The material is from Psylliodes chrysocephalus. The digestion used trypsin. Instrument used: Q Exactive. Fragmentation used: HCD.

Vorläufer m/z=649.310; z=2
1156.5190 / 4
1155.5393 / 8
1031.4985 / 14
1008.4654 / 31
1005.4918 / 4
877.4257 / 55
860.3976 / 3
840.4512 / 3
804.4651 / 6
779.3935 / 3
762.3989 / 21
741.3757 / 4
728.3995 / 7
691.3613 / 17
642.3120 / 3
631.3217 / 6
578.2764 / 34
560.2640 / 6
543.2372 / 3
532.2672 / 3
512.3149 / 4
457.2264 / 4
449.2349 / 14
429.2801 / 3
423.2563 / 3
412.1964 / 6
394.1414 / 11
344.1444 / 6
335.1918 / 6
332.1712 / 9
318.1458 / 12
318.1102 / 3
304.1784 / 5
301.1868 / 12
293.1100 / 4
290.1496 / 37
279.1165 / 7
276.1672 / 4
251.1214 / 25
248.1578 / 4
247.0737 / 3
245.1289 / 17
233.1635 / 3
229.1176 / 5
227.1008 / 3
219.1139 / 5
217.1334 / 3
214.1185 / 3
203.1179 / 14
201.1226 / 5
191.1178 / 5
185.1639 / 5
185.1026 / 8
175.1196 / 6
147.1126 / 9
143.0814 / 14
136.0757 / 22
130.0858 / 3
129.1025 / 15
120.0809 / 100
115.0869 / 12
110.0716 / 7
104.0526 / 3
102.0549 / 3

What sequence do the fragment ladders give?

The precursor ion at m/z 649.310 carries charge 2+, so its neutral mass is 1296.605 Da.

y series, reading in from the C-terminus, initial value water plus a proton (19.018):
y1 147.1126: +128.0948 = K
y2 248.1578: +101.0452 = T
y3 335.1918: +87.0340 = S
y4 449.2349: +114.0431 = N
y5 578.2764: +129.0415 = E
y6 691.3613: +113.0849 = L/I
y7 762.3989: +71.0376 = A
y8 877.4257: +115.0268 = D
y9 1008.4654: +131.0397 = M
y10 1155.5393: +147.0739 = F
Remaining mass between the last y ion and MH+: 142.07 = tentatively A + A

b ions: N-terminus first, starting mass one proton (1.007):
b2 143.0814: +142.0741 = tentatively A + A
b3 290.1496: +147.0682 = F

What the steps support is {142.0741}FMDALENSTK; they leave the rest open. Leu and Ile weigh the same, so both are written L.

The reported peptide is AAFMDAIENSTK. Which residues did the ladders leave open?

142.0741 Da is AA, whose residues add up to 142.074.
Peptide mass: 1296.602 Da (calculated).

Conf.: very strong, 99%
Peak identities: Imm-E at 102.0549 | Imm-M at 104.0526 | a2 at 115.0869 | Imm-F at 120.0809 | y1-H2O at 129.1025 | y1-NH3 at 130.0858 | b2 at 143.0814 | y1 at 147.1126 | AF-CO internal at 191.1178 | AF internal at 219.1139 | MD internal at 247.0737 | y2 at 248.1578 | FM-CO internal at 251.1214 | FM internal at 279.1165 | b3 at 290.1496 | MDA internal at 318.1102 | y3 at 335.1918 | FMD internal at 394.1414 | y4 at 449.2349 | y5-H2O at 560.2640 | y5 at 578.2764 | y6 at 691.3613 | y7 at 762.3989 | y8-NH3 at 860.3976 | y8 at 877.4257 | y9 at 1008.4654 | y10 at 1155.5393